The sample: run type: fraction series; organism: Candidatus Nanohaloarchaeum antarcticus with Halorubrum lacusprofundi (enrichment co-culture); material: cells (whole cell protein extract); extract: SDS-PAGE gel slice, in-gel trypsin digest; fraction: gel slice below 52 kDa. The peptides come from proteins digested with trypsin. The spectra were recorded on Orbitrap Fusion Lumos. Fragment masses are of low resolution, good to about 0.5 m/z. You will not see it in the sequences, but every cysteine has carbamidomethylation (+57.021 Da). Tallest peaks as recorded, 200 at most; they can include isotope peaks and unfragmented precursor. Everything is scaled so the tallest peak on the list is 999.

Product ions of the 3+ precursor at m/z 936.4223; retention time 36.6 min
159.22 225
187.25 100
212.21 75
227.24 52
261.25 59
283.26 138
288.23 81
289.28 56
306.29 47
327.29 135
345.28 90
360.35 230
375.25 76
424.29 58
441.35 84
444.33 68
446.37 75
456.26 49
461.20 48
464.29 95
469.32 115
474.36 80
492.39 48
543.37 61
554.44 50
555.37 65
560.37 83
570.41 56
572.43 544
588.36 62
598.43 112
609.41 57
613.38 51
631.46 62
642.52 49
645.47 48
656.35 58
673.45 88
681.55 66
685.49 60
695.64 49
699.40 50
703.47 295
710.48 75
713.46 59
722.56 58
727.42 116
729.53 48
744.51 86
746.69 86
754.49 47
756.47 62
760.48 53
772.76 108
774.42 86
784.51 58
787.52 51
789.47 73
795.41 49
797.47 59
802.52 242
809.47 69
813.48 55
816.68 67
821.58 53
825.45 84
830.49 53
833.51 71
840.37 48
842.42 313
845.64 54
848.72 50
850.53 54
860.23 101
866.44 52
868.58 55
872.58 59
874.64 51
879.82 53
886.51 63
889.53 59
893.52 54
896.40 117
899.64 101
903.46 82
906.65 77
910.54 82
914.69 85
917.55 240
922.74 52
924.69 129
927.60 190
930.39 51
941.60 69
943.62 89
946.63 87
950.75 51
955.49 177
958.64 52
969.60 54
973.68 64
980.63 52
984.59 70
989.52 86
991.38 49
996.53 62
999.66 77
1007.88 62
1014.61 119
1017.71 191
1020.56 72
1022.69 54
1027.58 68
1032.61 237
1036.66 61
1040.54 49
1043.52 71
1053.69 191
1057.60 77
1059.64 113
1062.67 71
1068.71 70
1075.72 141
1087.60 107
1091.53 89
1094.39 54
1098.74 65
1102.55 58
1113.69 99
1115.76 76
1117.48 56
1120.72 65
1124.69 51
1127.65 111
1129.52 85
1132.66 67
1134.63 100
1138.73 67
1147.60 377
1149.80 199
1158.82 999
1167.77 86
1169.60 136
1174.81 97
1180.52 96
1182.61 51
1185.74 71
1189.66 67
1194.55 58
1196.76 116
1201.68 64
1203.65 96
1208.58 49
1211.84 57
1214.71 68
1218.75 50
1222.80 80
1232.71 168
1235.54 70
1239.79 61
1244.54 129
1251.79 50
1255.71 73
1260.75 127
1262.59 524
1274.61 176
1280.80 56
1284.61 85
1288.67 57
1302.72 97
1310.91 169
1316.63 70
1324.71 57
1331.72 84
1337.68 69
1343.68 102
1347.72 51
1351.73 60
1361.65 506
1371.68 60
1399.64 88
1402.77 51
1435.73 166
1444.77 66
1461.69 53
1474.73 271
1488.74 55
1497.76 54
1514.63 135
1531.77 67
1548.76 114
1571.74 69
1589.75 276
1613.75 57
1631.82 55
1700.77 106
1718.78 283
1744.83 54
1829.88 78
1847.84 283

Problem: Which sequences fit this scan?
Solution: SVTGFPNAWEEDIVDDDDVMPDGRK (confident)

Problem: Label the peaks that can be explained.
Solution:
159.22 → Imm-W
187.25 → b2
288.23 → b3
327.29 → b4-H2O
345.28 → b4
360.35 → y3
474.36 → b5-H2O
492.39 → b5
554.44 → y5-H2O
555.37 → y5-NH3
572.43 → y5
703.47 → y6 or b7
756.47 → b8-H2O
774.42 → b8
784.51 → y7-H2O
795.41 → y14^2
802.52 → y7
860.23 → y15^2
917.55 → y8
924.69 → y16^2
943.62 → b9-NH3
1017.71 → y17^2
1032.61 → y9
1147.60 → y10
1158.82 → y20^2
1260.75 → y22^2
1262.59 → y11
1343.68 → y12-H2O
1361.65 → y12
1474.73 → y13
1589.75 → y14
1718.78 → y15
1847.84 → y16

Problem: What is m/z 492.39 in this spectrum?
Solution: The peak at m/z 492.39 is assigned to b5, which represents the first 5 residues (SVTGF), charge 1+.

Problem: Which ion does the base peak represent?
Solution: The ion observed at m/z 1158.82 is y20^2. It represents the last 20 residues (PNAWEEDIVDDDDVMPDGRK), charge 2+.